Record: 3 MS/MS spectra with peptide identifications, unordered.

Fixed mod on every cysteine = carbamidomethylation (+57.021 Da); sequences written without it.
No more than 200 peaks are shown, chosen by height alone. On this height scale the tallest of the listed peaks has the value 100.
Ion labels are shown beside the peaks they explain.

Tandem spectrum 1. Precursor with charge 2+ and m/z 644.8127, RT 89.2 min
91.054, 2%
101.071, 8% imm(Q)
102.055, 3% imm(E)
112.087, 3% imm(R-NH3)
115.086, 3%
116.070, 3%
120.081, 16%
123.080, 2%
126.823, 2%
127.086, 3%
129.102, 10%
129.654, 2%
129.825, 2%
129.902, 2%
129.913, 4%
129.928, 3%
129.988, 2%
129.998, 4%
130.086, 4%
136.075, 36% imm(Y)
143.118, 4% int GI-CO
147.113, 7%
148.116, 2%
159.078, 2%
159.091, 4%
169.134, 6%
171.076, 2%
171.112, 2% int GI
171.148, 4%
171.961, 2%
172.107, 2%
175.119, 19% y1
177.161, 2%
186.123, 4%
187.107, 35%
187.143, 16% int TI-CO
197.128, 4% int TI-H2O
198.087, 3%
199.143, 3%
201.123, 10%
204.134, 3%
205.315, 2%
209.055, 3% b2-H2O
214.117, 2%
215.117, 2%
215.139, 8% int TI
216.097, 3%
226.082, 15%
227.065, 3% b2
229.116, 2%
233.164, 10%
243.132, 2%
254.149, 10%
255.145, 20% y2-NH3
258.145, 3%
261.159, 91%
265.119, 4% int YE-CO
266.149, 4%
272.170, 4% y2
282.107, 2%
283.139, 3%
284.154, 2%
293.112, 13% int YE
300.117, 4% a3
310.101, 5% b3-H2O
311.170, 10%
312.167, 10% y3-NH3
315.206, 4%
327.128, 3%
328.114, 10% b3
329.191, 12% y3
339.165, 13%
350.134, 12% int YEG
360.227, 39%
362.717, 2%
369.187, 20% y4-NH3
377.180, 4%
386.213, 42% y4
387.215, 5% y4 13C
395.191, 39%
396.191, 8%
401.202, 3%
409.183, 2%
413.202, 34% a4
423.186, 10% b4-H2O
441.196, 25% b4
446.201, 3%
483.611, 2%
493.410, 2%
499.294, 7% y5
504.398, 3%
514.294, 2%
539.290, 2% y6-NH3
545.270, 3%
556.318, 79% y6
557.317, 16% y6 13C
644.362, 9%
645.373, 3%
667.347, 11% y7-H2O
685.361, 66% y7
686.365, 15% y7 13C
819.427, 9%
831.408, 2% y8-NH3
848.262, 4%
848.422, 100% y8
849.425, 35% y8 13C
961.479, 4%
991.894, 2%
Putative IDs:
1. [Gln->pyro-Glu]-QDTIYEGIGGPR (confidence 0.99)

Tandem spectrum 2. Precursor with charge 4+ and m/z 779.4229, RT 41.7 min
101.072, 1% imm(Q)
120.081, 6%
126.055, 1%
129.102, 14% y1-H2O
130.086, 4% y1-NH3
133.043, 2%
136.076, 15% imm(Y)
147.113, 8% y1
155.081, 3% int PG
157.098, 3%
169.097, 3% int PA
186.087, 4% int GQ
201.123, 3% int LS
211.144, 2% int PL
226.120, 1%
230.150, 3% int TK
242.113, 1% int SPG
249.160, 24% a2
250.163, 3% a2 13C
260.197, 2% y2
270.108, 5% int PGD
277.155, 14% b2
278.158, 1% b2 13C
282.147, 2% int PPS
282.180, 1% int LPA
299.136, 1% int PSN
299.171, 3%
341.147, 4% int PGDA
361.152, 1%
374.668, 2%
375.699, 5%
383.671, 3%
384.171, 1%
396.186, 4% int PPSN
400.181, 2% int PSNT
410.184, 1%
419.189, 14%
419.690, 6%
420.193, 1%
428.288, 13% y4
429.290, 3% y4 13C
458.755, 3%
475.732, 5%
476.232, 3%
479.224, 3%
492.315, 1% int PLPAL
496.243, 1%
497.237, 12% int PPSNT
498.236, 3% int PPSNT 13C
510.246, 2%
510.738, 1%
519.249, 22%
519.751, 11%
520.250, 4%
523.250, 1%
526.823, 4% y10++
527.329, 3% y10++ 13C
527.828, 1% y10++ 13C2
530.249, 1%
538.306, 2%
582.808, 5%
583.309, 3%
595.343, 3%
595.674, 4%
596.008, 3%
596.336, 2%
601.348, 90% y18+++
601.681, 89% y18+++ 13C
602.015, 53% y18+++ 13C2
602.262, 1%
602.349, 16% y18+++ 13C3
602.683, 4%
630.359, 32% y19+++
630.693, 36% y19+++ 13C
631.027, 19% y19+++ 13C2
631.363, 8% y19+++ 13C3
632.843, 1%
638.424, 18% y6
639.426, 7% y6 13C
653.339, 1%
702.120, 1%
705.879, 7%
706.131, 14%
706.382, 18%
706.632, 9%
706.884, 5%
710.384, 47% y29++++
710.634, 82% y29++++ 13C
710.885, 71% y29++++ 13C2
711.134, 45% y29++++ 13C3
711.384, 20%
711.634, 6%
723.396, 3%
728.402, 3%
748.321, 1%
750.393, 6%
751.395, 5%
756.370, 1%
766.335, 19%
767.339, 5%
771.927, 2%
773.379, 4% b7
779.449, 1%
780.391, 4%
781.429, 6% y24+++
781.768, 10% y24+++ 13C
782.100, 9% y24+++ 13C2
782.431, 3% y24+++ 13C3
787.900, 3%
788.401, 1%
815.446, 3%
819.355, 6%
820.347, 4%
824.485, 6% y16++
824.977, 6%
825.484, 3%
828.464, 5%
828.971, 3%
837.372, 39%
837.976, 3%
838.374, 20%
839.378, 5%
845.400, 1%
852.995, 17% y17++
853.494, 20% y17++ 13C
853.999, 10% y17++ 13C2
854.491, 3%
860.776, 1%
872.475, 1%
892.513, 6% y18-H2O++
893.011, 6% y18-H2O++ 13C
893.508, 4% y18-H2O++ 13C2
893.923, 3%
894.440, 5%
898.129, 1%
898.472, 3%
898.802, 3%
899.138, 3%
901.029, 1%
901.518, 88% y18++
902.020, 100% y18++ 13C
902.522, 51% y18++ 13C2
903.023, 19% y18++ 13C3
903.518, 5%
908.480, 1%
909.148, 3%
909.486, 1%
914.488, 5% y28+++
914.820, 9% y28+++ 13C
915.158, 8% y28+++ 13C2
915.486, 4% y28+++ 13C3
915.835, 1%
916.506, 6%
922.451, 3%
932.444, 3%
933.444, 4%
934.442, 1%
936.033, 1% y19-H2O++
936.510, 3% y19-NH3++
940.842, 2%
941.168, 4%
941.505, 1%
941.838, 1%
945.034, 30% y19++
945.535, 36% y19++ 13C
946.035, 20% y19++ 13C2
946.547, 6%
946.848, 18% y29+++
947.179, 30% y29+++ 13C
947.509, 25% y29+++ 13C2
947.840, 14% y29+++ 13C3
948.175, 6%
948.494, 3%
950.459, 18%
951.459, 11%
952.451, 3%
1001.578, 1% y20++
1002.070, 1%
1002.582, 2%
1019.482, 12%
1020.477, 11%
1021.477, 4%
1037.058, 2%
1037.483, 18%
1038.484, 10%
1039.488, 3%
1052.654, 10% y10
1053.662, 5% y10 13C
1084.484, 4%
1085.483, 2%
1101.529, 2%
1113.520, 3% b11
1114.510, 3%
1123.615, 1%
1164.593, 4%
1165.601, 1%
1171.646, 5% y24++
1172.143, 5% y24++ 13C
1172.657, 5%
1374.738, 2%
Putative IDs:
1. LYPPSNTPGDALSPGGGLRPN[Deamidated]GQTKPLPALK (confidence 0.90)

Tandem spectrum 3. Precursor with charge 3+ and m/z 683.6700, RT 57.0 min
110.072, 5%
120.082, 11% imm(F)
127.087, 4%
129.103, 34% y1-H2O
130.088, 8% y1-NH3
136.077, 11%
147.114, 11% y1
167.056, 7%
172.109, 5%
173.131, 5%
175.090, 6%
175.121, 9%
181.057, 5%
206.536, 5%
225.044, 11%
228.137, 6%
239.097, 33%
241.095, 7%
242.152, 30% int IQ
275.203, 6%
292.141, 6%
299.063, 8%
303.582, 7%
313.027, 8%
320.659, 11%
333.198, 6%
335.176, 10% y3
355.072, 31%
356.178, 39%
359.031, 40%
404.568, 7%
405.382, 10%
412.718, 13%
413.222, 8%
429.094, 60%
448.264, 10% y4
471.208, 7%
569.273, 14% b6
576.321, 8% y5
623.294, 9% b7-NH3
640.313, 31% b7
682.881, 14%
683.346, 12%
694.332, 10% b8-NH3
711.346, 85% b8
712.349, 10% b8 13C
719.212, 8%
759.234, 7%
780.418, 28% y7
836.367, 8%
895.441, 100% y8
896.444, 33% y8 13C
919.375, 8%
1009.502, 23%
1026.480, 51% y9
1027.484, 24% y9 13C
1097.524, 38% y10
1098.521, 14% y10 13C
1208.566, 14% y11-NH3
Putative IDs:
1. NPASAQAAIQAMN[Deamidated]GFQIGMK (confidence 0.90)

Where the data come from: The specimen is from Homo sapiens. The method of fragmentation was HCD.